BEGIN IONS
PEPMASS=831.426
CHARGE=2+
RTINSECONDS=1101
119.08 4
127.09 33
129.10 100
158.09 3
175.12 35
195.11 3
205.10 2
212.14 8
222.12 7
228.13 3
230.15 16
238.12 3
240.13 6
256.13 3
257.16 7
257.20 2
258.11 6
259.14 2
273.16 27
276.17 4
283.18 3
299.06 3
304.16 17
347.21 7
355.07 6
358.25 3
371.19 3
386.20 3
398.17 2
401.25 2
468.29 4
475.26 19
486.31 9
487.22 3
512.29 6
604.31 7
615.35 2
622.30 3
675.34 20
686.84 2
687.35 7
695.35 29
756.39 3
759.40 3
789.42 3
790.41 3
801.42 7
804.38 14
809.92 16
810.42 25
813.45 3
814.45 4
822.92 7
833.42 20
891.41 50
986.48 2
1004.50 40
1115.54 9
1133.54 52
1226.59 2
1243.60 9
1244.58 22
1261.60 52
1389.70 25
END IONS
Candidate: [Carbamyl]-TKKQELSEAEQATR
Confidence: 99%
PTMs: carbamylation on the N-terminus
Elemental formula: C67H116N22O27
Monoisotopic mass: 1660.8380 Da
Share of listed intensity explained: 59%
Species: Homo sapiens
Observed mass: 1660.837 Da
Ions assigned:
  158.09 y1-NH3
  175.12 y1
  256.13 b2-NH3
  257.16 KQ internal
  257.20 KK internal
  258.11 QE internal
  259.14 y2-NH3
  273.16 b2
  276.17 y2
  347.21 y3
  371.19 QEL internal
  386.20 KQE internal
  401.25 b3
  475.26 y4
  512.29 b4-NH3
  604.31 y5
  622.30 y11-H2O^2
  675.34 y6
  686.84 y12-NH3^2
  695.35 y12^2
  759.40 y13^2
  804.38 y7
  822.92 parent-NH3^2
  891.41 y8
  986.48 y9-H2O
  1004.50 y9
  1115.54 y10-H2O
  1133.54 y10
  1243.60 y11-H2O
  1244.58 y11-NH3
  1261.60 y11
  1389.70 y12

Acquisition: Source species: Homo sapiens. Sample conditions: material: lung tissue; clinical group: adjacent non-tumor lung; method: label-free LC-MS/MS, Q Exactive, basic reversed-phase fractionation; fraction: bRPLC fraction 09. The proteins had been digested by trypsin. Dissociation method: HCD.